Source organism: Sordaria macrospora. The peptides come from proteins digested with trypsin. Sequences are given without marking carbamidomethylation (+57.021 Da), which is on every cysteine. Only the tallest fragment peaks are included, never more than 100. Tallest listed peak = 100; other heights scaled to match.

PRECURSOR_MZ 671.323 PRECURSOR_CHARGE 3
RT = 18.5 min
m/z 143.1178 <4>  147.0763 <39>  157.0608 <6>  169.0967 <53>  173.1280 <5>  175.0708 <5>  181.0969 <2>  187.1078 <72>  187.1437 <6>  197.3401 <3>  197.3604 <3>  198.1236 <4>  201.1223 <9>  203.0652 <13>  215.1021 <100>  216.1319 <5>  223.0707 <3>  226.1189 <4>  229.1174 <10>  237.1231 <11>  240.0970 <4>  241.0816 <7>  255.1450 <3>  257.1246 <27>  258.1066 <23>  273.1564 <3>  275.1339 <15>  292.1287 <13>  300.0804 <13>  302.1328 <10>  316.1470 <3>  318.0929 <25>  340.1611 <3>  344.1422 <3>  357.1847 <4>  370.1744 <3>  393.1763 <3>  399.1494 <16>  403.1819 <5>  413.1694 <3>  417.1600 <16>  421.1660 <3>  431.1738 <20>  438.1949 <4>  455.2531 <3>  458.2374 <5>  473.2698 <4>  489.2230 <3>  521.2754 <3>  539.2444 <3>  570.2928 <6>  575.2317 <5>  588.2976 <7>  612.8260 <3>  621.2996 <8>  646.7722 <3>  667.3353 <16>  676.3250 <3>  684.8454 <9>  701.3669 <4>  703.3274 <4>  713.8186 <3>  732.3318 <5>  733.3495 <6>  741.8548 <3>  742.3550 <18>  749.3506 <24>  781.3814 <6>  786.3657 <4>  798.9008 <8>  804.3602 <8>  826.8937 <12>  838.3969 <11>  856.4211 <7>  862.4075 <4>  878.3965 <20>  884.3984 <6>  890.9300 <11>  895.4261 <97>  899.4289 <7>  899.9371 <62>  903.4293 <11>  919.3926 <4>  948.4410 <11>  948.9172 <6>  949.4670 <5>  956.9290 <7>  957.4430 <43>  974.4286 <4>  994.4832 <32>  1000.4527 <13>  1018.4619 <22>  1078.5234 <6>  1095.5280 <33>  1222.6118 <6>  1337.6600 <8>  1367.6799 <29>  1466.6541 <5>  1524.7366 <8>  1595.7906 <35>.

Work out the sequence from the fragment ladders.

The precursor at m/z 671.323, charge 3+, has a neutral mass of 2010.947 Da.

Reading the y ions from the C-terminus, with water plus a proton (19.018) as the start:
y1 147.0763: +128.0585 = Q
y2 275.1339: +128.0576 = Q
y3 438.1949: +163.0610 = Y
y4 539.2444: +101.0495 = T
y5 667.3353: +128.0909 = K
y6 781.3814: +114.0461 = N
y7 838.3969: +57.0155 = G
y8 895.4261: +57.0292 = G
y9 994.4832: +99.0571 = V
y10 1095.5280: +101.0448 = T
y? 1367.6799: +272.1519 = a gap (residues unknown)
y? 1595.7906: +228.1107 = a gap, perhaps D + L/I, or E + V, or M + P
What remains between the final y ion and the whole peptide (MH+)? 416.16 = a gap (residues unknown)

From the N-terminus, the b series, with one proton (1.007) as its origin:
b2 215.1021: +214.0948 = a gap, perhaps D + V
b3 302.1328: +87.0307 = S
b4 417.1600: +115.0272 = D
b? 1018.4619: +601.3019 = a gap (residues unknown)

Putting the steps together: [214.0948 Da]SD[228.1107 Da][272.1519 Da]TVGGNKTYQQ. This is not a full sequence.

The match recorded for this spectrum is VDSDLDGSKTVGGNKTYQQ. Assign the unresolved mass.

214.0948: VD, 214.095 by calculation
228.1107: LD, 228.111 by calculation
272.1519: GSK, 272.148 by calculation
Calculated mass 2010.949 Da; observed 2010.947 Da.

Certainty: 99%
What each peak is: {"y1": 147.0763, "y2": 275.1339, "y3": 438.1949, "y4": 539.2444, "y5": 667.3353, "y6": 781.3814, "y7": 838.3969, "y8": 895.4261, "y9": 994.4832, "y10": 1095.5280, "y13": 1367.6799, "y14++": 741.8548, "y15": 1595.7906, "y17++": 899.4289, "y18++": 956.9290, "b2": 215.1021, "b3": 302.1328, "b4": 417.1600, "b10": 1018.4619, "y2-H2O": 257.1246, "y2-NH3": 258.1066, "y3-NH3": 421.1660, "y8-NH3": 878.3965, "y10-NH3": 1078.5234, "y14-NH3++": 733.3495, "y17-NH3++": 890.9300, "y18-NH3++": 948.4410, "b4-H2O": 399.1494, "b10-H2O": 1000.4527, "a2": 187.1078, "int. TV-CO": 173.1280, "int. DS-CO": 175.0708, "int. SK-H2O": 198.1236, "int. TV": 201.1223, "int. DS": 203.0652, "int. SK": 216.1319, "int. DL": 229.1174, "int. GSK-H2O": 255.1450, "int. GSK": 273.1564, "int. YQ": 292.1287, "int. DSD-H2O": 300.0804, "int. SDL": 316.1470, "int. DSD": 318.0929, "int. DLD": 344.1422, "int. GGNK": 357.1847, "int. TYQ": 393.1763, "int. DSDL": 431.1738}